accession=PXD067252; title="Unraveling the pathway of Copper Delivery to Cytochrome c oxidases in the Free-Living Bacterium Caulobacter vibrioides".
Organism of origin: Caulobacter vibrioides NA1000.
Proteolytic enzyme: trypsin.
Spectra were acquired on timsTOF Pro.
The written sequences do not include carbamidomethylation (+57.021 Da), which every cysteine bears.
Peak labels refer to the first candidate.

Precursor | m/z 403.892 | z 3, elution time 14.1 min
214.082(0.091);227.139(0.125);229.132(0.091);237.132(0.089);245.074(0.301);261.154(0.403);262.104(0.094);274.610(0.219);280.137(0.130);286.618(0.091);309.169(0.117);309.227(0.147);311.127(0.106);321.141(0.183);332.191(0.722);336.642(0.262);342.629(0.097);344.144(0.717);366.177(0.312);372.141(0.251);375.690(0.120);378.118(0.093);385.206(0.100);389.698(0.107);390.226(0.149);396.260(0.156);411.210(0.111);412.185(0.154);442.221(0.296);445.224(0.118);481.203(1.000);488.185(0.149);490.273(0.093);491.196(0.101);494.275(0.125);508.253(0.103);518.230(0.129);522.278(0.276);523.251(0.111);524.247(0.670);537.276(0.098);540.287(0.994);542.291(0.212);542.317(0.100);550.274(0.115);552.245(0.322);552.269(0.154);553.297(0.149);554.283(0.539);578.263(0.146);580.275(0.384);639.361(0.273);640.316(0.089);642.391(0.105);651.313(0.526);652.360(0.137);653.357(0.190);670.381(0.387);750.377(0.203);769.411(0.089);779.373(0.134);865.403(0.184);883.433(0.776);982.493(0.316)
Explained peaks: y3 at 261.154, y4 at 332.191, y6 at 540.287, y7 at 639.361, y9 at 883.433, y9++ at 442.221, y10 at 982.493, b6 at 670.381, y8-H2O at 750.377, y9-H2O at 865.403, b3-H2O at 309.227, b5-H2O at 553.297, b5-NH3 at 554.283, b6-H2O at 652.360, b6-NH3 at 653.357, internal VDE at 344.144, internal EVH at 366.177, internal DEVH at 481.203
Best candidate: KVVDEVHAAGGK
Est. probability: 0.99
Runners-up: none close
Calculated monoisotopic mass: 1208.6513 Da; Backbone bonds with an ion: 6 of 11; Source protein: Old yellow enzyme (OYE)-family NADH:flavin oxidoreductase (CCNA_02213, A0A0H3C8H7); Residues: 87-98; Organism: Caulobacter vibrioides; Residues the ladder does not order: K1-V2, D4-E5, H7-A8, G10-K12